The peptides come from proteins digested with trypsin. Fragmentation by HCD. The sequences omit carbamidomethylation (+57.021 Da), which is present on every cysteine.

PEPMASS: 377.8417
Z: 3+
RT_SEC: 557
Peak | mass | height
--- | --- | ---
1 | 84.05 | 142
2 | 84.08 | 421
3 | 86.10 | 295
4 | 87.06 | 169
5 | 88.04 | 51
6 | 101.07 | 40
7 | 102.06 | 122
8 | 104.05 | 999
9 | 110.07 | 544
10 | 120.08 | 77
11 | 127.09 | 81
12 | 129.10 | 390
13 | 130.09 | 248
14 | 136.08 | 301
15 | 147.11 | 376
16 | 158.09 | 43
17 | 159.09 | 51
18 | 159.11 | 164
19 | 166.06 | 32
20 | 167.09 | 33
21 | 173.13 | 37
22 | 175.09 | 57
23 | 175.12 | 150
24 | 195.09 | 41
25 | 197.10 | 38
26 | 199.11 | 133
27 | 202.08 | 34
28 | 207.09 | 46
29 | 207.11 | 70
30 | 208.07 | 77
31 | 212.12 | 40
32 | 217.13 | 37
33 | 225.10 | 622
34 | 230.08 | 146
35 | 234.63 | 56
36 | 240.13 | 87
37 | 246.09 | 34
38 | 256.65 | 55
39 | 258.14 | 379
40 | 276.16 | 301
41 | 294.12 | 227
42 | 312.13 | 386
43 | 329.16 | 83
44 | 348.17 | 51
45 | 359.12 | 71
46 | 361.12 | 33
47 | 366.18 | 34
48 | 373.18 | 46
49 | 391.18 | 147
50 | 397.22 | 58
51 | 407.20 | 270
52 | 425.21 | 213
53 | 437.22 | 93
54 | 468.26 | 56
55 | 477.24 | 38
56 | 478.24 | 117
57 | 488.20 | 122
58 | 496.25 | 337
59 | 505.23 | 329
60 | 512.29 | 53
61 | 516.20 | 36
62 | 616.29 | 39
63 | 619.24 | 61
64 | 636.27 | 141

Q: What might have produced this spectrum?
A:
1. SHSIAMNDEK | 0.99

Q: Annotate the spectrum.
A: [(84.05, "immonium E-H2O"), (84.08, "immonium K-NH3"), (86.10, "immonium L/I"), (87.06, "immonium N"), (88.04, "immonium D"), (102.06, "immonium E"), (104.05, "immonium M"), (110.07, "immonium H"), (129.10, "y1-H2O"), (130.09, "y1-NH3"), (147.11, "y1"), (197.10, "a2"), (202.08, "ND-CO internal"), (207.09, "b2-H2O"), (225.10, "b2"), (230.08, "ND internal"), (246.09, "MN internal"), (258.14, "y2-H2O"), (276.16, "y2"), (294.12, "b3-H2O"), (312.13, "b3"), (359.12, "NDE internal"), (361.12, "MND internal"), (373.18, "y3-H2O"), (391.18, "y3"), (397.22, "a4"), (407.20, "b4-H2O"), (425.21, "b4"), (468.26, "a5"), (478.24, "b5-H2O"), (488.20, "y4-NH3"), (496.25, "b5"), (505.23, "y4"), (619.24, "y5-NH3"), (636.27, "y5")]